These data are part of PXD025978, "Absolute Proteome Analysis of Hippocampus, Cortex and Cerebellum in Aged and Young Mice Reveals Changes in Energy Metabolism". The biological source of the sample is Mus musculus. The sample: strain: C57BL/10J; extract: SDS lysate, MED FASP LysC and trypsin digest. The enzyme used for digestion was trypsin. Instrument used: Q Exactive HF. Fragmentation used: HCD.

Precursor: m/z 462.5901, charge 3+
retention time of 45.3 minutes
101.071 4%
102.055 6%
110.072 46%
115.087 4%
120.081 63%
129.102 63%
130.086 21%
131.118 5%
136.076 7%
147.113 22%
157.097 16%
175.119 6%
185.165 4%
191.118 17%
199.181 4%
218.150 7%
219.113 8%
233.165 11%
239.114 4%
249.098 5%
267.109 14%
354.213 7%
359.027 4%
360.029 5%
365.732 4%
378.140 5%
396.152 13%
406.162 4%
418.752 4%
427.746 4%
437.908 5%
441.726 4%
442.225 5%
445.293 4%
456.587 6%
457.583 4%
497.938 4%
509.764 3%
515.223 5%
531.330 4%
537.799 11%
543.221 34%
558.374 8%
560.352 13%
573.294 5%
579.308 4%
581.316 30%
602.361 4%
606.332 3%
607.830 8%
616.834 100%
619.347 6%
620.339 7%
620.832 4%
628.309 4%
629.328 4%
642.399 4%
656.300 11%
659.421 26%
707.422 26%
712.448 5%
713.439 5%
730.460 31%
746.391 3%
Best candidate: HEEFIATIRAAK (very high, 99%)
Mods: none | Chemical formula: C62H100N18O18 | Monoisotopic mass: 1384.7463 Da | Mass error: +1.6 ppm | Explained intensity: 54% | Bonds covered: 9 of 11 | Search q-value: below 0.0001 | Protein: Zinc finger C2HC domain-containing protein 1A (Zc2hc1a, Q8BJH1) | Observed mass: 1384.748 Da | Order not shown by the fragments: H1-E2, R9-A10
Fragment ions: {"120.081": "imm. F", "129.102": "y1-H2O", "110.072": "imm. H", "543.221": "b4", "730.460": "y7", "659.421": "y6", "147.113": "y1", "130.086": "y1-NH3", "267.109": "b2", "396.152": "b3", "656.300": "b5", "558.374": "y5", "218.150": "y2", "102.055": "imm. E", "456.587": "p-H2O^3", "713.439": "y7-NH3", "378.140": "b3-H2O", "515.223": "a4", "249.098": "b2-H2O", "712.448": "y7-H2O", "239.114": "a2", "365.732": "y7^2", "628.309": "a5", "445.293": "y4", "642.399": "y6-NH3", "406.162": "internal EEF"}